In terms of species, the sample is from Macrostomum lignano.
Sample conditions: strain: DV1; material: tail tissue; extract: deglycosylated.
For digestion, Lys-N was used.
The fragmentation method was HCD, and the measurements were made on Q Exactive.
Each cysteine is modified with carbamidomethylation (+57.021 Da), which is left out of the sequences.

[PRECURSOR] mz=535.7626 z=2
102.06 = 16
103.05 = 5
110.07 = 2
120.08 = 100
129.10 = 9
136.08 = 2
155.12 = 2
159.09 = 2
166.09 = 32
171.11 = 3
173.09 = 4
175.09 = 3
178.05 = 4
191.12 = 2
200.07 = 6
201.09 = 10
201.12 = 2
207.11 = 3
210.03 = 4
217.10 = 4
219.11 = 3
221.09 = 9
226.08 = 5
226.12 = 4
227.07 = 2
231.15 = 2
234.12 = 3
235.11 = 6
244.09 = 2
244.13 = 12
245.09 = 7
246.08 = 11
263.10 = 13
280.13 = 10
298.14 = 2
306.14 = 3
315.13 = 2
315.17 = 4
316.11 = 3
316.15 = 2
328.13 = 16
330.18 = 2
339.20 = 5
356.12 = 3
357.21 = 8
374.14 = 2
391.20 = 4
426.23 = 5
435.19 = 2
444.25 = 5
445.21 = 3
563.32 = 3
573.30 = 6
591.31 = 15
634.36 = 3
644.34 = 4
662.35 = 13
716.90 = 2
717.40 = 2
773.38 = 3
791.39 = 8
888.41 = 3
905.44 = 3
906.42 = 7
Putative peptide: KDLSFAENF, secure
Theoretical neutral mass: 1069.5080 Da; Share of listed intensity explained: 72%; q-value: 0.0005; Organism: Macrostomum lignano; Peptide ends: one end was not made by the enzyme; Stretches of unproven order: K1-D2
Explained peaks: 166.09 (y1), 280.13 (y2), 244.13 (b2), 357.21 (b3), 444.25 (b4), 591.31 (b5), 662.35 (b6), 791.39 (b7), 905.44 (b8), 263.10 (y2-NH3), 226.12 (b2-H2O), 339.20 (b3-H2O), 426.23 (b4-H2O), 573.30 (b5-H2O), 644.34 (b6-H2O), 773.38 (b7-H2O), 888.41 (b8-NH3), 563.32 (a5), 634.36 (a6), 173.09 (int. AE-CO), 191.12 (int. FA-CO), 201.09 (int. AE), 201.12 (int. LS), 207.11 (int. SF-CO), 217.10 (int. SF-H2O), 219.11 (int. FA), 226.08 (int. EN-H2O), 235.11 (int. SF), 244.09 (int. EN), 298.14 (int. DLS-H2O), 306.14 (int. SFA), 315.13 (int. AEN), 316.15 (int. DLS), 435.19 (int. SFAE), 102.06 (imm. E), 120.08 (imm. F)